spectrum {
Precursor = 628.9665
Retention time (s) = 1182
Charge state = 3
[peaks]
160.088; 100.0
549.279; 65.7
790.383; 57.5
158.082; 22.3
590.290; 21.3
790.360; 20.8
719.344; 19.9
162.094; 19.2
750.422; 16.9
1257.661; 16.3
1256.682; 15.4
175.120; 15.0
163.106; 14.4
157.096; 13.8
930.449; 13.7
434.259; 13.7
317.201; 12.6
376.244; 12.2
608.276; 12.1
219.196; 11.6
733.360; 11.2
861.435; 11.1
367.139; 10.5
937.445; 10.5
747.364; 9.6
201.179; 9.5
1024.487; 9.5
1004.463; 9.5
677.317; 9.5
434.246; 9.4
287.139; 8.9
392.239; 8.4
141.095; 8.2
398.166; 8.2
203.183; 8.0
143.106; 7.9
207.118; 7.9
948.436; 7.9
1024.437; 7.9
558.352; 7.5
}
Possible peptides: {"(itraq8)-EDPSGASFAENTAER": "99%"}
Modifications: an iTRAQ 8-plex tag on the N-terminus
Calculated mass: 1883.8804 Da
Explained intensity: 41%
Identified fragments: 549.28 [b2]; 790.38 [b5]; 590.29 [y5]; 790.36 [y7]; 719.34 [y6]; 175.12 [y1]; 930.45 [b7-H2O]; 434.26 [b1]; 733.36 [b4]; 861.44 [b6]; 937.45 [y8]; 1024.49 [y9]; 287.14 [y2-NH3]

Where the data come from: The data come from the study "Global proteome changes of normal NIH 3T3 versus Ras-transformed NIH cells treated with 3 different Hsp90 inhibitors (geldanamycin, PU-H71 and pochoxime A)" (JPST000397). Sample source (organism): Mus musculus. Sample conditions: material: cultured fibroblast cells; time: 24 h treatment; medium: DMEM with 10% fetal bovine serum; mixed in run: normal NIH-3T3 and Ras-transformed NIH-3T3 cells treated with vehicle (DMSO), geldanamycin, PU-H71 or pochoxime A. The sample was digested using trypsin. Instrument | TripleTOF 5600.